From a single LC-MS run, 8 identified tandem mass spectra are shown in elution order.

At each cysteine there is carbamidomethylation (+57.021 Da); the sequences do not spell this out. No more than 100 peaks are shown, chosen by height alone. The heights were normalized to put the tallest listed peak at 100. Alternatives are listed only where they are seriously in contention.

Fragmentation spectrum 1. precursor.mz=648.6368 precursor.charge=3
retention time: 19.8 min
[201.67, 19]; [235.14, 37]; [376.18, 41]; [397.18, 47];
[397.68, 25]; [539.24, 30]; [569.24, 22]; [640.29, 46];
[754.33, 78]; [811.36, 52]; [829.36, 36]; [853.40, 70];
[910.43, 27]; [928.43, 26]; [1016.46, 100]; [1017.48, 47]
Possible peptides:
- EGKPSENSVYVNTYNDK [strong, 90%]
Peak identities: y(8) 1016.46 | y(6) 754.33 | y(7) 853.40 | b(8)-18 811.36 | y(5) 640.29 | y(3) 376.18 | b(8) 829.36 | y(4) 539.24 | b(9)-18 910.43 | b(9) 928.43

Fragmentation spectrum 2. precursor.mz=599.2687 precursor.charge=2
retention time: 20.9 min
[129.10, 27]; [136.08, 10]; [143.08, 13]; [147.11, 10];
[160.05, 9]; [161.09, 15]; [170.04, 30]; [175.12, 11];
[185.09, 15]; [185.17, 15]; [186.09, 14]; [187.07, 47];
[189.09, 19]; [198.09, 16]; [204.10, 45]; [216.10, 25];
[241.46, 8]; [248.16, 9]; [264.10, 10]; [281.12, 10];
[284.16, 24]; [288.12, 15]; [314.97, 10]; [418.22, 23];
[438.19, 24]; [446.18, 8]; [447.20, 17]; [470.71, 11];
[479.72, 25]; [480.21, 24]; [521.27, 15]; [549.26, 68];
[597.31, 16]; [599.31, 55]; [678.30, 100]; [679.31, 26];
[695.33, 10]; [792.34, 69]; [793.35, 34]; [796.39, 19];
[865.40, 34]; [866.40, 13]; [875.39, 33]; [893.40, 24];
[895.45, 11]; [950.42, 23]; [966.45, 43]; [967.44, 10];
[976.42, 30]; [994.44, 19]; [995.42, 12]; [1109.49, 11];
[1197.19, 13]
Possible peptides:
- RNFMENTTNA [very strong, 99%]
Peak identities: b(5) 678.30 | b(6) 792.34 | b(4) 549.26 | y(2)-17 187.07 | y(2) 204.10 | a(8) 966.45 | b(6)+i 793.35 | a(7) 865.40 | b(7)-18 875.39 | b(8)-18 976.42 | b(5)+i 679.31 | internal NT 216.10 | b(7) 893.40 | b(7)-18(2+) 438.19 | b(3) 418.22 | b(8) 994.44 | b(7)(2+) 447.20 | internal NT-18 198.09 | y(3)-17 288.12 | a(4) 521.27 | y(2)-18 186.09 | a(7)+i 866.40 | internal ENTT 446.18

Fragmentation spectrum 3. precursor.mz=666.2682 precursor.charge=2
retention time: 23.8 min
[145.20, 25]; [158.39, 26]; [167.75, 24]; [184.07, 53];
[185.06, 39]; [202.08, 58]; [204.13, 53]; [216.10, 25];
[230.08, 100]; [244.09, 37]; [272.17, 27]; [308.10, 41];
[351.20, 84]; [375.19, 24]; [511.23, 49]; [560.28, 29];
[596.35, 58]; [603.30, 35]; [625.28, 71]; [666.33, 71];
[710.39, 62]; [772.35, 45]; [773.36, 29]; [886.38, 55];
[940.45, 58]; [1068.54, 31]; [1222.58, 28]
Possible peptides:
- NDDTNFNCFGK [very strong, 99%]
Peak identities: b(2) 230.08 | y(3) 351.20 | y(5) 625.28 | a(2) 202.08 | y(7) 886.38 | y(2) 204.13 | y(4) 511.23 | y(6) 772.35 | internal CF 308.10 | internal TN 216.10

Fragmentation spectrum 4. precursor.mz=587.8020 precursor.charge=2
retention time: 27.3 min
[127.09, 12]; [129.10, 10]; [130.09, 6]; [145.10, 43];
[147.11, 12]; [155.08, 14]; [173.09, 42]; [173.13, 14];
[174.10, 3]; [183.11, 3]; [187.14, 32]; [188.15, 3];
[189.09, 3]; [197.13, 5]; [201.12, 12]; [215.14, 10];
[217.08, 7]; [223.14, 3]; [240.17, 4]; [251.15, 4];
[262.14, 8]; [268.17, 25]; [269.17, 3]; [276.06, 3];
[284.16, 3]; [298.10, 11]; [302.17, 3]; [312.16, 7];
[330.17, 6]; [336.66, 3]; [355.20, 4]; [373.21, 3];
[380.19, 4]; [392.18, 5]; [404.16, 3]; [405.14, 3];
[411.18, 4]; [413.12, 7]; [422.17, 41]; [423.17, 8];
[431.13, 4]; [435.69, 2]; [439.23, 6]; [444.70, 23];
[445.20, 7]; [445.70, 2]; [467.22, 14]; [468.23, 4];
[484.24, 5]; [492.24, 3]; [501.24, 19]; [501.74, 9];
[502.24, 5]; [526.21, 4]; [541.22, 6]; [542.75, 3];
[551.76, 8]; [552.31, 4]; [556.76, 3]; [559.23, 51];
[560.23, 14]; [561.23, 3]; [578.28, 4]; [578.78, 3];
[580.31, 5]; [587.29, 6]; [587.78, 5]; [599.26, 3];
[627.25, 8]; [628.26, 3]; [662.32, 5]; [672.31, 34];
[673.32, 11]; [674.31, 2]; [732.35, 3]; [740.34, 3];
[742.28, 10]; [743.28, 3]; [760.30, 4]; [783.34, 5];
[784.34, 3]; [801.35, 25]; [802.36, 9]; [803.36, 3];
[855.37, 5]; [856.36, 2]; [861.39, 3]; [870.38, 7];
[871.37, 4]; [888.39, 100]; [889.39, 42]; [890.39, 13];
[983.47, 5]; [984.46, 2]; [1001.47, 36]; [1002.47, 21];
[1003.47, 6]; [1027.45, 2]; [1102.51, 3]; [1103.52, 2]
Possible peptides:
- SLIELENNDK [strong, 90%]
Peak identities: a(2) 173.13 | y(1) 147.11 | b(2) 201.12 | y(1)-18 129.10 | y(2) 262.14 | y(1)-17 130.09 | y(7) 861.39 | b(2)-18 183.11 | y(6) 732.35

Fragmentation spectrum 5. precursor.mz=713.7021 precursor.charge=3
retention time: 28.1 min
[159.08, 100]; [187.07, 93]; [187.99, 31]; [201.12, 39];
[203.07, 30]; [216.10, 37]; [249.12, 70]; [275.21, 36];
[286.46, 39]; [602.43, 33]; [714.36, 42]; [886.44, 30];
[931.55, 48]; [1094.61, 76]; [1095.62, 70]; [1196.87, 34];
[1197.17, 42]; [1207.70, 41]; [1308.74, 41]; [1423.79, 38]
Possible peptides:
- GEQTSDVNTLYNQSTILKK [strong, 90%]
Peak identities: a(2) 159.08 | b(2) 187.07 | y(9) 1094.61 | y(8) 931.55 | y(10) 1207.70 | y(11) 1308.74 | internal NT 216.10 | y(2) 275.21 | y(5) 602.43 | internal SD 203.07

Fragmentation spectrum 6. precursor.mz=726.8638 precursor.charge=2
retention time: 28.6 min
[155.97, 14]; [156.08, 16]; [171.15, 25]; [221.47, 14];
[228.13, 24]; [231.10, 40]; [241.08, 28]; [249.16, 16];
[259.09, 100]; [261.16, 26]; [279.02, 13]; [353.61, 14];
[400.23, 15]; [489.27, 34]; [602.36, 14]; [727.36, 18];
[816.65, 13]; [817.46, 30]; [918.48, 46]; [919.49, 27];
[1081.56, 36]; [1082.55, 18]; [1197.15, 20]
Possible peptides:
- EEIYTTNLDINK [strong, 90%]
Peak identities: b(2) 259.09 | y(8) 918.48 | a(2) 231.10 | y(9) 1081.56 | y(4) 489.27 | b(2)-18 241.08 | y(8)+i 919.49 | y(2) 261.16 | internal NL 228.13 | y(9)+i 1082.55 | y(5) 602.36

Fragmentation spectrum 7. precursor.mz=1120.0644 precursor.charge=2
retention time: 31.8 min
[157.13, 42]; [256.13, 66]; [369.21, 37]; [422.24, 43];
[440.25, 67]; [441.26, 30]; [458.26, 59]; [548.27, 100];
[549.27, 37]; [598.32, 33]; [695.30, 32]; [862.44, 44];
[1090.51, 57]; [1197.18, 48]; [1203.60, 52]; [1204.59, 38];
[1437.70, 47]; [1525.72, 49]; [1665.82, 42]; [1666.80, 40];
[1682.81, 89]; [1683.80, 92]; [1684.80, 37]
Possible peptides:
- AITTAVGTSSFINNSNIGTENK [strong, 90%]
Peak identities: y(5) 548.27 | y(16)+i 1683.80 | y(16) 1682.81 | b(5)-18 440.25 | b(5) 458.26 | y(10) 1090.51 | y(11) 1203.60 | y(13) 1437.70 | y(8) 862.44 | a(2) 157.13 | b(4)-18 369.21 | y(16)+2i 1684.80

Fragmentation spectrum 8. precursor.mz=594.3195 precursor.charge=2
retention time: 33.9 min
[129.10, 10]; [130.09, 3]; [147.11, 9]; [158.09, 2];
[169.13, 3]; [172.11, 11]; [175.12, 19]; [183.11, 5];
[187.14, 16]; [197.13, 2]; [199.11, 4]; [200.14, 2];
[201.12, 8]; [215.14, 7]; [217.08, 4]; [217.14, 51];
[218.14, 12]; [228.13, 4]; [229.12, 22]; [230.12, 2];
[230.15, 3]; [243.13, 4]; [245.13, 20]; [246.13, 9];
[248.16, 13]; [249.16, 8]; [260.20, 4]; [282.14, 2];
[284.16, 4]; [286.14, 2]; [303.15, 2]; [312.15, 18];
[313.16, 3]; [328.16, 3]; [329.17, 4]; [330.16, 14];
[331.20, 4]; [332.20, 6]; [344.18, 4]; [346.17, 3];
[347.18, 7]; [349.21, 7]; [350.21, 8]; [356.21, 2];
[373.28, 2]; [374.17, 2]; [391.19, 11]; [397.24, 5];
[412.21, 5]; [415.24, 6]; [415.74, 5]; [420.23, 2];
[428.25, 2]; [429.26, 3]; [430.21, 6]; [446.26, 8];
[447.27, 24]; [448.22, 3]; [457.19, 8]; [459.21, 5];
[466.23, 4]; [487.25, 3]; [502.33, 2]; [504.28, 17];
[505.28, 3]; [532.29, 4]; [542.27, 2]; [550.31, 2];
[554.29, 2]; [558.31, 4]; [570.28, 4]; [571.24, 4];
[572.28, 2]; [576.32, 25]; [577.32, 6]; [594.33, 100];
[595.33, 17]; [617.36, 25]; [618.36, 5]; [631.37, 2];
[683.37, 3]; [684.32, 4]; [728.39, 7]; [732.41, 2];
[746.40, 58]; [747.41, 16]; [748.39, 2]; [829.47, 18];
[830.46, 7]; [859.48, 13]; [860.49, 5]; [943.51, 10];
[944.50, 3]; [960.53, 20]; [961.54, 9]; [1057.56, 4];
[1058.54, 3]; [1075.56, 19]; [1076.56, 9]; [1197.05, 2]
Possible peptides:
- MLNPTEEILK [very strong, 99%]
Peak identities: a(2) 217.14 | b(2) 245.13 | y(7) 829.47 | a(2)+i 218.14 | y(8) 943.51 | y(1)-18 129.10 | y(1) 147.11 | y(7)(2+) 415.24 | y(7)(2+)+i 415.74 | y(2) 260.20 | y(1)-17 130.09 | y(5) 631.37 | y(4) 502.33 | y(6) 732.41 | y(3) 373.28
Likely co-fragmented peptide: IDTIEIITDR/2 at m/z 594.83, with y(1) 175.12 | b(2) 229.12 | b(3) 330.16 | y(3) 391.19 | y(4) 504.28 | y(5) 617.36 | y(6) 746.40 | y(7) 859.48 | y(8) 960.53 | y(9) 1075.56

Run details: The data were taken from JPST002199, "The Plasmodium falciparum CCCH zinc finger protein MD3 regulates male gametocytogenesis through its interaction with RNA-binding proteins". The study asks how the CCCH zinc finger protein MD3 controls male gametocyte development in Plasmodium falciparum. Proximity labelling (BioID) of MD3 in gametocytes, followed by mass spectrometry of the biotinylated proteins, was used to map its interaction network. Conditions of this sample: organism: Plasmodium falciparum. Enzyme used for proteolysis: trypsin. These are HCD spectra.